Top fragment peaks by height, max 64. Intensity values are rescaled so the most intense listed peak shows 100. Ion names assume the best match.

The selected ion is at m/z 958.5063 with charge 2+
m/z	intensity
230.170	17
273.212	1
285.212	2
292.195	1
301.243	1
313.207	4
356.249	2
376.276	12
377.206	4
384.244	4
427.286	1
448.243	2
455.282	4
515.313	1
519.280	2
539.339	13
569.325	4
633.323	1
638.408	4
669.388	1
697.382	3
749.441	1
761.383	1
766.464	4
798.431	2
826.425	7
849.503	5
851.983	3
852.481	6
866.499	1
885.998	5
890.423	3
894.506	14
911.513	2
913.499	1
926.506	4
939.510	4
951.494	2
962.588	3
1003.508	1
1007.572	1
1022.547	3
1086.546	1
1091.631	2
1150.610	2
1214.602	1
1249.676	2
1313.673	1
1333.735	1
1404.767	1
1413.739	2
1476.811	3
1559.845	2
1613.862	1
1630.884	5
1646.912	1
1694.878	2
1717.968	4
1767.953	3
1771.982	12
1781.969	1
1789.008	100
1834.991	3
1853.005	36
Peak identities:
tag ion	230.17
y1	376.28
b1	377.21
b2-CH4SO	384.24
b2	448.24
b3-CH4SO	455.28
b3	519.28
y2	539.34
b4-CH4SO	569.33
b4	633.32
y3	638.41
b5-CH4SO	697.38
y4-NH3	749.44
b5	761.38
y4	766.46
b6-CH4SO	826.43
y5-CH4SO	849.50
b6	890.42
y5	913.50
p-CH4SO(2+)	926.51
b7-CH4SO	939.51
y6-CH4SO	962.59
b7	1003.51
b8-CH4SO	1086.55
y7-CH4SO	1091.63
b9-CH4SO	1214.60
b10-CH4SO	1313.67
y9-CH4SO	1333.74
y10-CH4SO	1404.77
Best hit: (tmt)-M(ox)AANQELM(ox)QVYK(tmt)
How sure: highly likely, 90%
PTMs: a TMT 6/10/11-plex tag on the N-terminus, oxidation on M1, oxidation on M8 and a TMT 6/10/11-plex tag on K12
Molecular formula: C77[13C]8H140N18[15N]2O25S2
Monoisotopic mass: 1914.9949 Da
Cleavages seen: 11 of 11
Protein: Membrane protein insertase YidC (yidC, P65628)
Precursor neutral mass: 1914.998 Da
Residues whose order the peaks leave open: none

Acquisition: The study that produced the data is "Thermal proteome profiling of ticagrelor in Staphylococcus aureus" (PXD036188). Sample organism: Staphylococcus aureus. Sample conditions: tmt mix: ticagrelor doses and temperatures (2D thermal proteome profiling). Peptides were generated by digestion with trypsin. The measurements were made on Q Exactive.